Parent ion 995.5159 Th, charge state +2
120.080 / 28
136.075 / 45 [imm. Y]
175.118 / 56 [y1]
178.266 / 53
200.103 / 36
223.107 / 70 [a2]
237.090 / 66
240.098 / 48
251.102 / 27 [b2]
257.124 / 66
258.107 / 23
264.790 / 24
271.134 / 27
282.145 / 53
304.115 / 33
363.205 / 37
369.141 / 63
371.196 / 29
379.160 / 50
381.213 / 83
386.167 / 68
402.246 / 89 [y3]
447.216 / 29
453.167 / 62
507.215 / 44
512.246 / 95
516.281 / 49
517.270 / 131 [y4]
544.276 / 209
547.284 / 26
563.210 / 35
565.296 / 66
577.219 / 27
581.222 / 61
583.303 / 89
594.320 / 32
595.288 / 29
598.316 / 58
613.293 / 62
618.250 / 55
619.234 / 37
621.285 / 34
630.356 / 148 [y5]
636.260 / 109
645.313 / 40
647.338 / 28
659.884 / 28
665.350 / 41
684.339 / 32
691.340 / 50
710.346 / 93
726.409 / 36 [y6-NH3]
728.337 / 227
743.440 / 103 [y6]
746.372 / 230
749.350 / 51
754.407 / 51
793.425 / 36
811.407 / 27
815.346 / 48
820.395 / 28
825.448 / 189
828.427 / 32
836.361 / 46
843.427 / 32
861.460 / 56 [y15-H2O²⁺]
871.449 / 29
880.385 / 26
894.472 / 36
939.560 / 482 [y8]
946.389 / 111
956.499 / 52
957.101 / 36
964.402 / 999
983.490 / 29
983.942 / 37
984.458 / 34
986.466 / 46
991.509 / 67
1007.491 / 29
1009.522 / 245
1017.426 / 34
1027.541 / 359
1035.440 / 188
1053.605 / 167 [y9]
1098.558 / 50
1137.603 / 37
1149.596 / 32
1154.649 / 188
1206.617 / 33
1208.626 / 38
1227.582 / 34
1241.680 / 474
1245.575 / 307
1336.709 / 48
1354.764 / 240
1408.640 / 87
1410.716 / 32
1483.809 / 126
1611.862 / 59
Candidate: SYKQDLSDNPVLLDQVR
Estimated probability: 99%
Modifications: none
Molecular formula: C86H140N24O30
Theoretical neutral mass: 1989.0167 Da
Precursor error: +0.3 ppm
Matched intensity: 16%
Backbone bonds with an ion: 8 of 16
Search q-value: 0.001
Order not shown by the fragments: S1-Y2, K3-D8, P10-V11, Q15-V16

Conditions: The protease here was trypsin. Instrument: LTQ Orbitrap, HCD.